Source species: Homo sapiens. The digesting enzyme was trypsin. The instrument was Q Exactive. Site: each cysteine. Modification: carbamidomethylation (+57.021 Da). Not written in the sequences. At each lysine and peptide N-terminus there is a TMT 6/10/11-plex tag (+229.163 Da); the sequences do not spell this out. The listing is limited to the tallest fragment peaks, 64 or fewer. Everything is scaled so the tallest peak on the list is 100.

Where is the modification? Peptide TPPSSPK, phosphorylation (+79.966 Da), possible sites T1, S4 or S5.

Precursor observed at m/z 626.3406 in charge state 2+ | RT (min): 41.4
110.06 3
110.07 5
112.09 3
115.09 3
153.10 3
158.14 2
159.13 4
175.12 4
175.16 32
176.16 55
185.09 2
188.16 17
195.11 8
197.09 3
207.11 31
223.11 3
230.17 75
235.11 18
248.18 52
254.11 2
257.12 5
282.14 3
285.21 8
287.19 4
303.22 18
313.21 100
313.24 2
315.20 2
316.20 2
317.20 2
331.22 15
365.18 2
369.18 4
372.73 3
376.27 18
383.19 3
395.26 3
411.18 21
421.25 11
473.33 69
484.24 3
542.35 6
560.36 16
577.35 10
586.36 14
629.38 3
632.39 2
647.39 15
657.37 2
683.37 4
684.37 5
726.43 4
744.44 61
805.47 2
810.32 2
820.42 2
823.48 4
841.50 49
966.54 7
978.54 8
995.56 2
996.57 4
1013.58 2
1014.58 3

It is T1, and not S4, that fits b1+ at 411.18, y5+ at 744.44 and y6+ at 841.50. When tested against b1+ at 411.18, y5+ at 744.44 and y6+ at 841.50, the placement at T1 holds and the placement at S5 does not. The modification is placed on T1, which gives T(+79.97)PPSSPK.

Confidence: 0.99
Identified fragments:
m/z 230.17: whole tag
m/z 282.14: PPS internal
m/z 369.18: PPSS internal
m/z 372.73: y5++
m/z 376.27: y1+
m/z 383.19: a1+
m/z 411.18: b1+
m/z 421.25: y6++
m/z 473.33: y2+
m/z 542.35: y3-H2O+
m/z 560.36: y3+
m/z 577.35: parent-H3PO4++
m/z 629.38: y4-H2O+
m/z 647.39: y4+
m/z 726.43: y5-H2O+
m/z 744.44: y5+
m/z 823.48: y6-H2O+
m/z 841.50: y6+